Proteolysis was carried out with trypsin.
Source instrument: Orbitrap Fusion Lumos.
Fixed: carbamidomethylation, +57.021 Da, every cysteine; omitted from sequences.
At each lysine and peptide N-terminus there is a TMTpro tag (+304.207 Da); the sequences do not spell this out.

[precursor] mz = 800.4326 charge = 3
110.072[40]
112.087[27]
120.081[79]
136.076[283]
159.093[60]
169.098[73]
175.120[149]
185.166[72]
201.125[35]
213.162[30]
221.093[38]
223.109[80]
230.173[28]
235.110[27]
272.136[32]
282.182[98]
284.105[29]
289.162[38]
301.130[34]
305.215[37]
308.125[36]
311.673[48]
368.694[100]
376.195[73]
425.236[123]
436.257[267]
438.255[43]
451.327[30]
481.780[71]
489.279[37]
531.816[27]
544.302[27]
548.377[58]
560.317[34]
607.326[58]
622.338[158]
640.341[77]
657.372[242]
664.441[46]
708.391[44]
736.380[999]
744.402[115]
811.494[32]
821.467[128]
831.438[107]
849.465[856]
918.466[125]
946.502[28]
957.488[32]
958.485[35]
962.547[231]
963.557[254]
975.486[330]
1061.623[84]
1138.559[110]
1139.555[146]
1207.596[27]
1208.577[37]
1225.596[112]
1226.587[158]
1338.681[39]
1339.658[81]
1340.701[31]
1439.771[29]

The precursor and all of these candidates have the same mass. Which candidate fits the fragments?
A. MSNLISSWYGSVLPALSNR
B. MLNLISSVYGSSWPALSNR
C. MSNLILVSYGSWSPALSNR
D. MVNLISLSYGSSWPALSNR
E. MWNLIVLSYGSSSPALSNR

E - MWNLIVLSYGSSSPALSNR. b and y ions matched: 7 for A, 7 for B, 8 for C, 8 for D and 19 for E.

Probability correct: 0.99
Ions assigned: {"736.380": "b3", "849.465": "b4", "975.486": "y10", "136.076": "imm Y", "436.257": "b1", "963.557": "b5+i", "657.372": "y6", "962.547": "b5", "622.338": "b2", "175.120": "y1", "1139.555": "y11+i", "821.467": "a4", "918.466": "y9", "744.402": "y7", "1225.596": "y12", "1138.559": "y11", "831.438": "y8", "282.182": "int(PAL)", "1061.623": "b6", "640.341": "y6-NH3", "376.195": "y3", "169.098": "int(PA)", "185.166": "int(IV-CO)", "159.093": "imm W", "708.391": "a3", "1338.681": "y13", "289.162": "y2", "221.093": "int(YG)", "489.279": "y4", "305.215": "intact tag", "308.125": "int(SYG)", "958.485": "y10-H2O+i", "201.125": "int(LS)", "560.317": "y5", "301.130": "int(WN)", "272.136": "y2-NH3", "957.488": "y10-H2O", "213.162": "int(IV)", "112.087": "imm R-NH3"}